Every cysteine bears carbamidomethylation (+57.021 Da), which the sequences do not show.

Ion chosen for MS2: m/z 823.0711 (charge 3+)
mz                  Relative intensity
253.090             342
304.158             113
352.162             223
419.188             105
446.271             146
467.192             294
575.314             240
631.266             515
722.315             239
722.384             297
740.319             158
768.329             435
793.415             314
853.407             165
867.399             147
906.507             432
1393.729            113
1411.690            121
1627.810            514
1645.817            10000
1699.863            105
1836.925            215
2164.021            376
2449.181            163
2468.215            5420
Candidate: VATTRPETMLGDTGVAVHPDDER
Probability correct: 0.60
Marked peaks: y5 = 631.266; y6 = 768.329; b21 = 2164.021; b18 = 1836.925; y7 = 867.399; y2 = 304.158; y3 = 419.188; b17 = 1699.863

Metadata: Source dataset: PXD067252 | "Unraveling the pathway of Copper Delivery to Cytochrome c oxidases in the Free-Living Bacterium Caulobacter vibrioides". Derived from Caulobacter vibrioides NA1000. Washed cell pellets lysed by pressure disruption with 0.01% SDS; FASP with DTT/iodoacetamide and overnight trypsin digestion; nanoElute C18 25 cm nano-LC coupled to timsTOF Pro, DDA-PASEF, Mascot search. Sample conditions: strain: NA1000; material: whole cells. Protease: trypsin. MS used: timsTOF Pro.